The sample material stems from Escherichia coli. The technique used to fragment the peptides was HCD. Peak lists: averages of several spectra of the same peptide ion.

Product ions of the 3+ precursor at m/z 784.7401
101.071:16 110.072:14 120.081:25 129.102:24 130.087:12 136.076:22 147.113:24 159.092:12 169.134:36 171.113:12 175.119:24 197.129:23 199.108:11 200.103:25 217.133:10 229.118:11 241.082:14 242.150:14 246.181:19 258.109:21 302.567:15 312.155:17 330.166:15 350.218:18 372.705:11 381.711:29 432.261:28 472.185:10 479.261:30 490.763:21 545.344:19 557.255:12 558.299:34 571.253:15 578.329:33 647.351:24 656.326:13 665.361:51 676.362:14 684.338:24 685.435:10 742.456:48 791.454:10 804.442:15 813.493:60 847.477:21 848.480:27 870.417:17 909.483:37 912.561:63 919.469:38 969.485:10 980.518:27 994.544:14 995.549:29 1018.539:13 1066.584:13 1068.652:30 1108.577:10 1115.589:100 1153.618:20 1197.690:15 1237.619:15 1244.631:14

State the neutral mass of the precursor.
2351.198 Da, which is the difference m/z − 1.00728 multiplied by 3.

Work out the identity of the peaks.
y1 +K = 147.113, y2 +V = 246.181, y3 +W = 432.261, y4 +L = 545.344, y6 +C[Carbamidomethyl]V = 804.442, y7 +D = 919.469, y8 +V = 1018.539, y9 +P = 1115.589, y9^2+ = 558.299, y10 +E = 1244.631, b3 +VLH = 350.218, b4 +E = 479.261, b5 +V = 578.329, b6 +S = 665.361, b7^2+ +P = 381.711, b8 +F = 909.483, b9 +A = 980.518, b9^2+ = 490.763, b10 +Q = 1108.577, b11 +E = 1237.619, y1-H2O = 129.102, y1-NH3 = 130.087, b6-H2O = 647.351, b7-H2O^2+ = 372.705, int. PV-CO = 169.134, int. PV = 197.129, int. AQ = 200.103, int. EV = 229.118, int. QE = 258.109, int. PVD = 312.155, int. PVDC[Carbamidomethyl] = 472.185, int. PVDC[Carbamidomethyl]V = 571.253, int. PVDC[Carbamidomethyl]VL = 684.338, imm(Q) = 101.071, imm(H) = 110.072, imm(F) = 120.081, imm(W) = 159.092

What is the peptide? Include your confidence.
1) VLHEVSPFAQEPVDC[Carbamidomethyl]VLWVK, 0.99

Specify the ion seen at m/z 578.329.
It is b5 at m/z 578.329: the first 5 residues (VLHEV), charge 1+.